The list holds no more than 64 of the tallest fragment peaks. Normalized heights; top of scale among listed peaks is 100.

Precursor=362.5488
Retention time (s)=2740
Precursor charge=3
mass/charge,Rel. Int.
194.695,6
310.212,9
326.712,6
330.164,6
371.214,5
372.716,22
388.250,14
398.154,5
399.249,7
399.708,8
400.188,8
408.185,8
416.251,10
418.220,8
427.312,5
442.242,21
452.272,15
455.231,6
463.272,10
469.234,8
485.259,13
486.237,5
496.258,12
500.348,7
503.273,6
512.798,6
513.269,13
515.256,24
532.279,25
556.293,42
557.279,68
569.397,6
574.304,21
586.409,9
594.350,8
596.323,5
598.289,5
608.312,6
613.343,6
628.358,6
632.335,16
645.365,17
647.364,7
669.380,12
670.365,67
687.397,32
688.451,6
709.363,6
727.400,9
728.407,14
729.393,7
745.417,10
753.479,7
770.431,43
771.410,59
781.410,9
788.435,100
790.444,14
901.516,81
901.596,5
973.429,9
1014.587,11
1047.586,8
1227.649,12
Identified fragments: y3-NH3 (371.214); y4-H2O (485.259); y4-NH3 (486.237); y4 (503.273); y5-H2O (556.293); y5-NH3 (557.279); y5 (574.304); y6-H2O (669.380); y6-NH3 (670.365); y6 (687.397); y7-H2O (770.431); y7-NH3 (771.410); y7 (788.435); y8 (901.516); y9 (1014.587)
Match: ALLTLADGRR
Confidence in the match: confident, 99%
Other possibilities: none close
PTMs: none; Precursor mass error: -9.9 ppm; Species: Homo sapiens; Measured neutral mass: 1084.625 Da; Order not shown by the fragments: D7-R10

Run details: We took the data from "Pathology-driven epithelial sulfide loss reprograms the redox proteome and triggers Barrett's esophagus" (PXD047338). The sample analysed here came from Homo sapiens. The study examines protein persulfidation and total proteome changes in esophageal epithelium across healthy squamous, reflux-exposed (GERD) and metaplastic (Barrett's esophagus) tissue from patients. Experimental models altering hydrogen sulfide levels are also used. Experimental condition: material: esophageal biopsy. Digestion of the proteins employed trypsin. These spectra were measured on timsTOF Pro 2.